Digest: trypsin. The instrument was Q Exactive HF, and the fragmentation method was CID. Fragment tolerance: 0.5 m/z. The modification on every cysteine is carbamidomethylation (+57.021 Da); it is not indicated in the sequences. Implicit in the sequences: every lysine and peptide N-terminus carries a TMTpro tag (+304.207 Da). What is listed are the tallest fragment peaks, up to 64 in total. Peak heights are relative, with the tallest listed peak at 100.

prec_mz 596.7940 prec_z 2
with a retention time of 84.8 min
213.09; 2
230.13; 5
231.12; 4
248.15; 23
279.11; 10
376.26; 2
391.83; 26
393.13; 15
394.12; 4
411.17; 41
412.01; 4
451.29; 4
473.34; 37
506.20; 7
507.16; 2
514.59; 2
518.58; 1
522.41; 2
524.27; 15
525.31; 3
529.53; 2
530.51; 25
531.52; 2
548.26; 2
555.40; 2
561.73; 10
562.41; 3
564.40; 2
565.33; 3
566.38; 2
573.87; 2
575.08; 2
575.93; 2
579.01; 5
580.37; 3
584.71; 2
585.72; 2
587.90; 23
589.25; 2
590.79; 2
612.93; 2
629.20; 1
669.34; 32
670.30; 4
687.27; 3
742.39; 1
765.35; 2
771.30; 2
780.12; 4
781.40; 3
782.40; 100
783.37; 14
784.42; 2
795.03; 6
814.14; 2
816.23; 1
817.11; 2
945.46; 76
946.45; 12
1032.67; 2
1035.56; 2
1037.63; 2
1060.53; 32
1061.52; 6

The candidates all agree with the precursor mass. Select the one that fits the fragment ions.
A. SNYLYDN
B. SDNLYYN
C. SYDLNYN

Candidate A. Tally of matched b and y ions: 10 for A, 3 for B and 5 for C.

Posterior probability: 0.99
Peaks accounted for: 248.15 (y(2)), 411.17 (y(3)), 524.27 (y(4)), 687.27 (y(5)), 669.34 (b(3)), 782.40 (b(4)), 945.46 (b(5)), 1060.53 (b(6)), 230.13 (y(2)-H2O), 393.13 (y(3)-H2O), 587.90 (p-H2O 2+), 412.01 (y(3) iso1), 525.31 (y(4) iso1), 946.45 (b(5) iso1), 1061.52 (b(6) iso1)